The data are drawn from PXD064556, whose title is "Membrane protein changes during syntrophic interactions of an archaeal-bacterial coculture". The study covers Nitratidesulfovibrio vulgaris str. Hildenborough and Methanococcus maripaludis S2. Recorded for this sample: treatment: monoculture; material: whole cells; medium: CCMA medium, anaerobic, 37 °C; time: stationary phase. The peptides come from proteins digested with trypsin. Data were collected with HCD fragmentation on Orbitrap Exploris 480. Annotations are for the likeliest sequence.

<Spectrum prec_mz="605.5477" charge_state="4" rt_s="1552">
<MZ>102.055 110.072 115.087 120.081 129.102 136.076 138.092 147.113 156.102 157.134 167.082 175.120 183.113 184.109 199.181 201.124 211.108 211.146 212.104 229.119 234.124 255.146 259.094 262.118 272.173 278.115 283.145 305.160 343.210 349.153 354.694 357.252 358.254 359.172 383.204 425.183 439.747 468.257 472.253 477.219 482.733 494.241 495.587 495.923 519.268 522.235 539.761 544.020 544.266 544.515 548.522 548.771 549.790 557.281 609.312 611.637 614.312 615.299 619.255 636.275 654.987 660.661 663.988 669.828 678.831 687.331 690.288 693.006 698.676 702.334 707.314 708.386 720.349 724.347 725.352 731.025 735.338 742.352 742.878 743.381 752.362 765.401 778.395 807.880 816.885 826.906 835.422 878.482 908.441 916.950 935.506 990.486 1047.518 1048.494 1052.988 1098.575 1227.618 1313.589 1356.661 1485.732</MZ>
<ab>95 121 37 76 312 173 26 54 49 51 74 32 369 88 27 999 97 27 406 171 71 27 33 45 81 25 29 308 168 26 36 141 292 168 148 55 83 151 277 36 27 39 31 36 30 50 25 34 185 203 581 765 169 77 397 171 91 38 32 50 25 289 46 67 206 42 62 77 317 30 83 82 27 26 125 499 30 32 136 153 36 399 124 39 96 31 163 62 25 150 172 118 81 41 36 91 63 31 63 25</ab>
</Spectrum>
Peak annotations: y1 +R (175.120), y2 +P (272.173), y3 +A (343.210), y4 +E (472.253), y5 +H (609.312), y5^2 (305.160), y6 +V (708.386), y6^2 (354.694), y7 +G (765.401), y7^2 (383.204), y8 +I (878.482), y8^2 (439.747), y9 +G (935.506), y9^2 (468.257), y10 +Y (1098.575), y10^2 (549.790), y11 +E (1227.618), y11^2 (614.312), y12 +E (1356.661), y12^2 (678.831), y13^2 +K (742.878), y13^3 (495.587), y14^2 +A (778.395), y14^3 (519.268), y15^2 +N (835.422), y15^3 (557.281), y16^2 +Y (916.950), y16^3 (611.637), y17^2 +F (990.486), y17^3 (660.661), y18^2 +N (1047.518), y18^3 (698.676), y19^3 +P (731.025), y19^4 (548.522), b2 +EV (229.119), y2-NH3 (255.146), y12-H2O^2 (669.828), y15-NH3^2 (826.906), y16-NH3^2 (908.441), b2-H2O (211.108), a1 (102.055), a2 (201.124), int. PN-CO (184.109), int. PN (212.104), int. NF-CO (234.124), int. EE (259.094), int. NF (262.118), int. YN (278.115), int. YNA (349.153), int. PNF (359.172), int. NFY (425.183), int. PNFY (522.235), int. PNFYN (636.275), int. PNFYNA (707.314), immonium H (110.072), immonium F (120.081), immonium Y (136.076), y13^3 iso1 (495.923), y19^4 iso1 (548.771), y13^2 iso1 (743.381)
Plausible peptides:
* EVPNFYNAKEEYGIGVHEAPR (prob. 0.99)
Molecular formula: C109H159N29O34 | Theoretical neutral mass: 2418.1604 Da | Share of listed intensity explained: 77% | Bond coverage: 19 of 20 | From protein: Coenzyme F420 hydrogenase subunit alpha (HNP90_000208, A0A7J9PEZ3) | Location: 318-338 | Order not shown by the fragments: E1-V2